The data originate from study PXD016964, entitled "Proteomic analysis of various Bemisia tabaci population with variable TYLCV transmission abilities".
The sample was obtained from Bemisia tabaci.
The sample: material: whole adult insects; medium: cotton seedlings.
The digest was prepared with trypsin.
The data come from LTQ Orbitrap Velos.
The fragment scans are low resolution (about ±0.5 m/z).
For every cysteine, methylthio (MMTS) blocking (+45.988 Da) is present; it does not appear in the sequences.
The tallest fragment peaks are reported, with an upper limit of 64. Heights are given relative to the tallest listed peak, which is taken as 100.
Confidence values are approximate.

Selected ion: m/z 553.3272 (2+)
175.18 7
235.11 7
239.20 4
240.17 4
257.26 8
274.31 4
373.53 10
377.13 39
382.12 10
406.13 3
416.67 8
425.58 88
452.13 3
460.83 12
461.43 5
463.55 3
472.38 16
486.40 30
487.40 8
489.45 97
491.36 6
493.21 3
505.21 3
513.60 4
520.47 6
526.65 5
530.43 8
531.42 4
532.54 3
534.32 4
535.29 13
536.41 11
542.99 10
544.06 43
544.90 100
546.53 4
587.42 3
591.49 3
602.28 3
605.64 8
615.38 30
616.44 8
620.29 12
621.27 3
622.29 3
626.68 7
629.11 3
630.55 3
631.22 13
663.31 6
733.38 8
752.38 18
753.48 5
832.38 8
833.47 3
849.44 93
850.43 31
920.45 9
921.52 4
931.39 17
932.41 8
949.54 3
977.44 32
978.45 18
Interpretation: KGAPHEIVVR
Probability: 99%
Could also be: none
Modifications: none
Molecular formula: C49H84N16O13
Calculated mass: 1104.6404 Da
Explained intensity: 68%
Cleavages seen: 9 of 9
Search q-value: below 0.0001
Protein match: 2-oxoglutarate dehydrogenase complex component E1 (BEMITA_LOCUS5149, A0A9P0F2D5)
Position in protein: 176-185
Precursor neutral mass: 1104.640 Da
Peaks accounted for:
- y1, 175.18
- b3-H2O, 239.20
- b3, 257.26
- y2, 274.31
- y6(2+), 377.13
- y7(2+), 425.58
- y8(2+), 460.83
- y4, 486.40
- y4 13C, 487.40
- y9(2+), 489.45
- b5, 491.36
- p-H2O(2+), 544.06
- b6-H2O, 602.28
- y5, 615.38
- y5 13C, 616.44
- b6, 620.29
- b6 13C, 621.27
- b7, 733.38
- y6, 752.38
- y6 13C, 753.48
- y7, 849.44
- y7 13C, 850.43
- y8, 920.45
- y8 13C, 921.52
- b9, 931.39
- b9 13C, 932.41
- y9, 977.44
- y9 13C, 978.45